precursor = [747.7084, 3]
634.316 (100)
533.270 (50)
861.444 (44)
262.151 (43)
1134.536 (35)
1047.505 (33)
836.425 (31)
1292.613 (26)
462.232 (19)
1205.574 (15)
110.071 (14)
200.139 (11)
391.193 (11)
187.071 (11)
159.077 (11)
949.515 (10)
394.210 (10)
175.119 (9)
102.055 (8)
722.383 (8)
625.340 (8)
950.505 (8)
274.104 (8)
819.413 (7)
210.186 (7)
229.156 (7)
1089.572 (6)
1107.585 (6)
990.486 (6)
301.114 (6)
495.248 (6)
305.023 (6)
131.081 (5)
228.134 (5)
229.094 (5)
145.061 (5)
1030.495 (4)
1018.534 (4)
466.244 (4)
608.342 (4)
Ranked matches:
1. LE[Methyl]HTINNLSASGENLTAAESR [strong]
Modifications: methylation on E2; Theoretical neutral mass: 2240.1033 Da; Mass error: +0.0 ppm; Backbone bonds with an ion: 17 of 20; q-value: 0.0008; Measured neutral mass: 2240.103 Da; Residues the ladder does not order: L1-H3, N14-L15
Peak annotations:
102.06 → immonium E
110.07 → immonium H
131.08 → int(SA-CO)
145.06 → int(SG)
159.08 → int(SA)
175.12 → y1
187.07 → int(GE)
200.14 → int(IN-CO)
228.13 → int(IN)
229.09 → int(NN)
229.16 → a2
262.15 → y2
274.10 → int(SGE)
301.11 → int(GEN)
391.19 → y3
394.21 → b3
462.23 → y4
466.24 → int(HTIN)
495.25 → b4
533.27 → y5
608.34 → b5
634.32 → y6
722.38 → b6
819.41 → b7-NH3
836.43 → b7
861.44 → y8
949.52 → b8
990.49 → y9
1018.53 → b9-H2O
1030.50 → y10-NH3
1047.51 → y10
1089.57 → b10-H2O
1107.59 → b10
1134.54 → y11
1205.57 → y12
1292.61 → y13

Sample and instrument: Sample origin: Bacillus subtilis subsp. subtilis str. 168. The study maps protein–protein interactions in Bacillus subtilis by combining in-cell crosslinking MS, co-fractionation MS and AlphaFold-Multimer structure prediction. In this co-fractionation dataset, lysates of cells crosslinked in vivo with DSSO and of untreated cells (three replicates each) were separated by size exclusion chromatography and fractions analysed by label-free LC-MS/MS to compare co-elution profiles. The sample: strain: 168. Protease for the digest: trypsin. Measurements were performed with Q Exactive as the instrument.